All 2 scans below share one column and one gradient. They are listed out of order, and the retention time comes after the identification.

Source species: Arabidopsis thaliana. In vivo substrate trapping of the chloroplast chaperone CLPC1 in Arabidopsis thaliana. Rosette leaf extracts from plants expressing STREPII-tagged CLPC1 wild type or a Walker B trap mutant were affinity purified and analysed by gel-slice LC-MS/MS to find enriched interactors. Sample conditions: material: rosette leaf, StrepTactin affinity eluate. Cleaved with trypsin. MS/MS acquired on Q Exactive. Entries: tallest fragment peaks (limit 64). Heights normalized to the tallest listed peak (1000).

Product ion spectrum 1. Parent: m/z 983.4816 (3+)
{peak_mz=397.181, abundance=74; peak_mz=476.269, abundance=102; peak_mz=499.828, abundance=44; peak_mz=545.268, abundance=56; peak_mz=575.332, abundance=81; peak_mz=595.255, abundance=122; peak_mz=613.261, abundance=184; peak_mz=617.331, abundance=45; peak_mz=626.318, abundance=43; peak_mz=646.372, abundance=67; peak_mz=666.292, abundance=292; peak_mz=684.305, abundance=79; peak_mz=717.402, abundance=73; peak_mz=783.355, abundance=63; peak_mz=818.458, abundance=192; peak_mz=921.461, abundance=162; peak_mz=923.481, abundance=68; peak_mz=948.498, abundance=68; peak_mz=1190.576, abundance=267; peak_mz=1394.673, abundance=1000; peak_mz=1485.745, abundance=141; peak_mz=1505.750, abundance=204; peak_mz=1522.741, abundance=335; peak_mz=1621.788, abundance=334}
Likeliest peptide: (pyro)-QWVDTAVSTENLVQGFDQETAAVVMAR
Probability: 99%
Ions assigned: y13 = 1394.673, y14 = 1522.741, y15 = 1621.788, b6-H2O = 666.292, y11 = 1190.576, y8 = 818.458, b5 = 613.261, b5-H2O = 595.255, y4 = 476.269, y5 = 575.332, b6 = 684.305, b3 = 397.181, y7 = 717.402, y6 = 646.372, b7 = 783.355
RT (min): 54.9

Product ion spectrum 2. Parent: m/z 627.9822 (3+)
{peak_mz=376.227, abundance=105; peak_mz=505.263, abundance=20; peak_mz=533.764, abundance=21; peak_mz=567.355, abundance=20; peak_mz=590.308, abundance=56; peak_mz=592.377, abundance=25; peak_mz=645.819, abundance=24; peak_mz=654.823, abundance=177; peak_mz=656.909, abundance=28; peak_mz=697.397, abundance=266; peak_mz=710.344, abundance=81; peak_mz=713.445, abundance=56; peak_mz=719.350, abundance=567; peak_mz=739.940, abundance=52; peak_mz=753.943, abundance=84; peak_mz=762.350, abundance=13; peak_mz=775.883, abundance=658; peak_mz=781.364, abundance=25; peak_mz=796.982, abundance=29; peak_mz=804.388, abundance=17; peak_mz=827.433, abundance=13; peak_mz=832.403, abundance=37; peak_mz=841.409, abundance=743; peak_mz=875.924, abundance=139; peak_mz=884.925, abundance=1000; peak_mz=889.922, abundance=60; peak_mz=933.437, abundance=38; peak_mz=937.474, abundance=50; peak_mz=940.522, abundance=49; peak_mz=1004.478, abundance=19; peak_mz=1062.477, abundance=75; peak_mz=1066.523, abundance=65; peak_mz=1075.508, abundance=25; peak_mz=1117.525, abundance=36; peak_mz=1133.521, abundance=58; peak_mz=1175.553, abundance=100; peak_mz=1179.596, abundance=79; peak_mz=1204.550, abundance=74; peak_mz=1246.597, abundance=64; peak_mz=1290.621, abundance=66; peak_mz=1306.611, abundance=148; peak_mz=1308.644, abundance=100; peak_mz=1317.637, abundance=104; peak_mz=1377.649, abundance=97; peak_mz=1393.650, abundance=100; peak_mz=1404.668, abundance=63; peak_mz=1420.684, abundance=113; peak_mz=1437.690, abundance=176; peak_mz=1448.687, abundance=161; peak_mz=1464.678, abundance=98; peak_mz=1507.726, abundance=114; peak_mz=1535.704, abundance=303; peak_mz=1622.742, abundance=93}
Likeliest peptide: LSMLEEIEREFEAASK
Probability: 99%
Ions assigned: y15^2 = 884.925, y14^2 = 841.409, y13^2 = 775.883, y12^2 = 719.350, y11^2 = 654.823, y12 = 1437.690, y15-H2O^2 = 875.924, y12-NH3 = 1420.684, y11 = 1308.644, b11 = 1377.649, y12-H2O^2 = 710.344, y10 = 1179.596, y11-H2O = 1290.621, y9 = 1066.523, y10^2 = 590.308, y8 = 937.474, y14-H2O^2 = 832.403, y7 = 781.364, y11-H2O^2 = 645.819, y9^2 = 533.764, y5 = 505.263
RT (min): 45.6